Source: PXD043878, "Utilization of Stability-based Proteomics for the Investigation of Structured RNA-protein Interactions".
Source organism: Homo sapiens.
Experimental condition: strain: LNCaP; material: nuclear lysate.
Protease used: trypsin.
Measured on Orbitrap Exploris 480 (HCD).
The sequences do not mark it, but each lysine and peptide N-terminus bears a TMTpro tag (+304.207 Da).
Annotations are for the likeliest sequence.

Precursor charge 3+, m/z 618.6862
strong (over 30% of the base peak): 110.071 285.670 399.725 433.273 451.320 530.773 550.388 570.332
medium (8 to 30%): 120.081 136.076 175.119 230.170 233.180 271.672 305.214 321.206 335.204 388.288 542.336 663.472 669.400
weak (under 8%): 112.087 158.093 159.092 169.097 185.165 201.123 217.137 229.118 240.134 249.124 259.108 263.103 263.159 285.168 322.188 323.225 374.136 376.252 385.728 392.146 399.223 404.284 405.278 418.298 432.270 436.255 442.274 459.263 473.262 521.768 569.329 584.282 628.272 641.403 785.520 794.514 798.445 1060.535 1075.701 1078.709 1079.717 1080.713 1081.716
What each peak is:
y1 +K 451.320
y2 +V 550.388
y3 +L 663.472
y4 +M 794.514
b1 +Q 433.273
b2 +H 570.332
b2++ 285.670
b3 +V 669.400
b3++ 335.204
b4 +E 798.445
b4++ 399.725
b5++ +F 473.262
b6 +D 1060.535
b6++ 530.773
b6-H2O++ 521.768
a1 405.278
a2 542.336
a3 641.403
VE-CO internal 201.123
VE internal 229.118
FD internal 263.103
EFD-H2O internal 374.136
EFD internal 392.146
immonium H 110.071
immonium F 120.081
intact tag 305.214
Putative peptide: QHVEFDMLVK
Assignment confidence: 99%
Also possible: none in contention
Modified residues: only the fixed ones
Elemental formula: C72[13C]14H138N16[15N]4O22S
Calculated monoisotopic mass: 1853.0366 Da
Mass error: +0.1 ppm
Backbone bonds with an ion: 9 of 9
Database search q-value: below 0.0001
Precursor neutral mass: 1853.037 Da